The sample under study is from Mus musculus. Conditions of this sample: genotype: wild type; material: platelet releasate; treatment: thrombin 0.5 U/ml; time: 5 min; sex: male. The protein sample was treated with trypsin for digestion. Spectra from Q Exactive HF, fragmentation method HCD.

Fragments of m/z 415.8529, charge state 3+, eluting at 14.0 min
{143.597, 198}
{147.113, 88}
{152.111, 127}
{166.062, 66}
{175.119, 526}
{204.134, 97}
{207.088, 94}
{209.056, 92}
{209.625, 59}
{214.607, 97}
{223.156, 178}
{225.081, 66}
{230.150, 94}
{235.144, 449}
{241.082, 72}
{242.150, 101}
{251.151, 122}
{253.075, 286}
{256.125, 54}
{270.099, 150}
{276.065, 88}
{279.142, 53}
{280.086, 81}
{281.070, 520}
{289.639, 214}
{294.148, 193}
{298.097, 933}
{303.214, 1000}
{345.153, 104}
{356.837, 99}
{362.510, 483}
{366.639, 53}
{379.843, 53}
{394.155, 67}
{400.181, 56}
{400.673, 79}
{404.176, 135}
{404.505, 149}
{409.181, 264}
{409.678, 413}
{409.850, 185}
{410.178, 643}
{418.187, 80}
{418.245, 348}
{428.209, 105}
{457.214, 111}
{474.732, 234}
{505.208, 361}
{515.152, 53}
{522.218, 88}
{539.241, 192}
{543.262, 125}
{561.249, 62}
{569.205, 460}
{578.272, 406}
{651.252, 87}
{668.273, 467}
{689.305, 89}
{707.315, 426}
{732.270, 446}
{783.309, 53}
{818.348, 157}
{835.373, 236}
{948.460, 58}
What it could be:
- C(cam)HIQEC(cam)DKR | near certain
Modifications: carbamidomethylation on C1 and carbamidomethylation on C6; Chemical formula: C48H80N18O17S2; Calculated mass: 1244.5390 Da; Precursor mass error: -1.7 ppm; Bonds covered: 8 of 8; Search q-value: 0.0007; From protein: Thrombospondin-1 (Thbs1, P35441); Species: Mus musculus; Residues whose order the peaks leave open: none
Peak annotations:
143.597,y2-NH3^2
152.111,y2^2
175.119,y1
209.625,y3^2
223.156,int HI-CO
242.150,int IQ
251.151,int HI
270.099,a2
276.065,int C(cam)D
280.086,b2-H2O
289.639,y4^2
298.097,b2
303.214,y2
345.153,y5-H2O^2
362.510,y8^3
409.181,y6-H2O^2
409.678,y6-NH3^2
409.850,prec-H2O^3
410.178,prec-NH3^3
418.187,y6^2
418.245,y3
474.732,y7^2
522.218,b4-NH3
539.241,b4
543.262,y8^2
561.249,y4-NH3
578.272,y4
651.252,b5-NH3
689.305,y5-H2O
707.315,y5
818.348,y6-NH3
835.373,y6
948.460,y7